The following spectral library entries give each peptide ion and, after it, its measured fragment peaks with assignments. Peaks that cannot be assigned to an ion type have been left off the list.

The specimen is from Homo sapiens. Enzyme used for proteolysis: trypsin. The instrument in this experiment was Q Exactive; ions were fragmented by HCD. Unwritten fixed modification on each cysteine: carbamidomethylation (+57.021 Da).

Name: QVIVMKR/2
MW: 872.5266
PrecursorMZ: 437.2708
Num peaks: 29
101.0712 4 a1
112.0871 1 imm R-NH3
158.0919 2 y1-NH3
175.1188 29 y1
185.1647 8 int(VI-CO)
200.1392 28 a2
210.1236 22 b2-H2O
211.1078 4 b2-NH3
213.1595 4 int(VI)
228.1340 9 b2
260.1425 3 int(MK)
267.1648 7 y4^2+
286.1869 4 y2-NH3
303.2136 10 y2
323.2073 7 b3-H2O
323.7066 10 y5^2+
324.1908 8 b3-NH3
341.2180 2 b3
417.2272 5 y3-NH3
422.2758 3 b4-H2O
423.2560 2 b4-NH3
428.2646 42 prec-H2O^2+
428.7602 20 prec-NH3^2+
434.2537 46 y3
516.2949 3 y4-NH3
533.3218 70 y4
629.3793 6 y5-NH3
646.4052 100 y5
745.4741 9 y6
Reliability: 99%

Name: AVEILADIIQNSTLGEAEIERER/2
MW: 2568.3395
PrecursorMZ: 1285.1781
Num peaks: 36
112.0871 3 imm R-NH3
143.1176 3 a2
171.1126 5 b2
175.1187 18 y1
300.1548 13 b3
304.1609 4 y2
413.2385 15 b4
460.2612 11 y3
526.3224 8 b5
572.2792 3 y4-NH3
597.3602 5 b6
685.3615 2 y5-NH3
702.3917 9 y5
712.3848 13 b7
816.4010 4 y14^2+
825.4689 13 b8
872.9402 4 y15^2+
902.4668 15 y7
920.9753 3 y16-NH3^2+
929.4848 100 y16^2+
938.5545 5 b9
986.9953 7 y17^2+
1071.5031 7 y9-NH3
1088.5367 3 y9
1135.6007 14 y20^2+
1201.6177 3 y10
1276.1718 20 prec-H2O^2+
1276.6674 51 prec-NH3^2+
1389.6930 3 y12
1486.7095 6 y13-NH3
1503.7366 3 y13
1614.7698 8 y14-NH3
1727.8600 5 y15-NH3
1744.8754 3 y15
2026.9930 3 y18-NH3
2395.2441 3 b22
Reliability: 99%

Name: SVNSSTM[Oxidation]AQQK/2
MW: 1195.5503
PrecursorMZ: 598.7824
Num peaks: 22
129.1022 63 y1-H2O
130.0861 7 y1-NH3
147.1127 25 y1
159.1125 100 a2
174.0872 7 int(NS-CO)
187.1074 29 b2
202.0820 13 int(NS)
257.1614 4 y2-H2O
275.1707 3 y2
301.1497 13 b3
386.2031 4 y3-NH3
474.2661 6 y4
557.3013 14 y5-CH4SO
722.3461 17 y6
745.3821 6 y7-CH4SO
809.3811 26 y7
832.4115 8 y8-CH4SO
896.4103 25 y8
946.4534 20 y9-CH4SO
992.4461 5 y9-H2O
993.4337 7 y9-NH3
1010.4594 40 y9
Reliability: 99%

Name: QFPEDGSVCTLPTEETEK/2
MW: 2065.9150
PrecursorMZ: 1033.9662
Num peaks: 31
101.0713 6 a1
120.0807 9 imm F
129.1021 20 y1-H2O
130.0861 5 y1-NH3
147.1126 11 y1
199.1073 3 int(PT)
227.1023 10 int(PE)
245.0764 3 int(ED)
342.1289 21 int(PED)
377.2020 7 y3
399.1501 22 int(PEDG)
457.1918 3 int(PTEE)
486.1815 8 int(PEDGS)
506.2436 8 y4
600.2283 7 b5-NH3
635.2874 4 y5
657.2507 15 b6-NH3
687.2798 3 int(PTEETE)
744.2808 6 b7-NH3
815.3755 7 y7-H2O
833.3865 100 y7
887.3952 7 y16-H2O^2+
896.3987 21 y16^2+
946.4707 18 y8
1047.5178 16 y9
1190.5250 4 y10-NH3
1207.5490 50 y10
1306.6167 17 y11
1393.6519 5 y12
1450.6653 8 y13
1565.6996 5 y14
Reliability: 99%

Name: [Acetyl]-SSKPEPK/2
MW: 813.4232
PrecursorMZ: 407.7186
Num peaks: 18
102.0553 13 a1
129.1021 100 y1-H2O
130.0496 4 b1
130.0861 12 y1-NH3
147.1126 19 y1
189.0866 5 a2
199.0708 5 b2-H2O
226.1548 13 y2-H2O
244.1653 61 y2
327.1656 4 b3-H2O
355.1964 6 y3-H2O
398.7105 5 prec-H2O^2+
442.2290 6 b4
452.2493 4 y4-H2O
470.2602 26 y4
553.2599 6 b5-H2O
571.2707 13 b5
685.3864 7 y6
Reliability: 99%

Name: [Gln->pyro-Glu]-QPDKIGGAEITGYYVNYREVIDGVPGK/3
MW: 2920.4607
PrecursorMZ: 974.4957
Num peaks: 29
129.1022 21 y1-H2O
130.0863 5 y1-NH3
136.0756 8 imm Y
147.1127 14 y1
155.0809 3 int(PG)
186.1235 4 y2-H2O
204.1343 14 y2
244.1291 11 int(DK)
283.1763 6 y3-H2O
301.1866 100 y3
452.2136 7 b4
457.2762 7 y5
537.3036 7 a5
547.2865 9 b11^2+
565.2968 20 b5
622.3188 3 b6
750.3816 2 b8
879.4169 4 b9
965.4937 3 y17^2+
968.4867 2 prec-H2O^3+
992.5095 3 b10
1119.0432 4 b20^2+
1150.5751 4 b12
1179.0912 13 y22^2+
1233.0985 8 b22^2+
1235.6294 3 y23^2+
1261.6128 8 b23^2+
1302.6422 3 b24-NH3^2+
1311.1508 10 b24^2+
Reliability: 99%